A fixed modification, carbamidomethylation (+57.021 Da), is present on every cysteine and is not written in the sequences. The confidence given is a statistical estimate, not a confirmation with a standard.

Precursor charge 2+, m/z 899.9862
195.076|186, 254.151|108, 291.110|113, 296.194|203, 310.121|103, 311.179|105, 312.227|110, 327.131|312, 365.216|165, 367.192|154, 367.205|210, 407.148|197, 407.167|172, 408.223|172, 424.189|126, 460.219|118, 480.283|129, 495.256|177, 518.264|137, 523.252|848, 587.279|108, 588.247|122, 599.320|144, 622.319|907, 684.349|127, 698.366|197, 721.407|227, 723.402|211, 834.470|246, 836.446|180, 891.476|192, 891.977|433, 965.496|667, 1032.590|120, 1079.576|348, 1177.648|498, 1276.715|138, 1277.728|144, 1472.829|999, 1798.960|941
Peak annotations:
1472.829  y13
1798.960  prec
622.319  b6
523.252  b5
965.496  y8
1177.648  y10
327.131  b3
834.470  b8
891.476  prec-NH3 2+
195.076  b2-H2O
836.446  y7
495.256  a5
408.223  int. PNPV
367.192  y3
1277.728  y11 isotope
1276.715  y11
480.283  y4
424.189  b4
312.227  int. VVL
Potential peptides:
* DPNPVVVLENEILYGK | confident, 99%
Modifications: none; Formula: C82H131N19O26; Matched intensity: 66%; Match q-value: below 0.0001; Source protein: Pyruvate dehydrogenase E1 component subunit beta, mitochondrial (pdb1, Q09171); Position in protein: 198-213; Measured neutral mass: 1797.958 Da; Order taken from the database: D1-N3, V7-L8, N10-I12, Y14-K16

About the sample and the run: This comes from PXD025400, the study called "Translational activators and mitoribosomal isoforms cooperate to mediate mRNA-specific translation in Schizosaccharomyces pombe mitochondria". The sample material stems from Schizosaccharomyces pombe 927. Experimental condition: material: mitochondria; extract: anti-cMyc immunoprecipitate. Digestion of the proteins employed trypsin. The measurements were made on timsTOF Pro.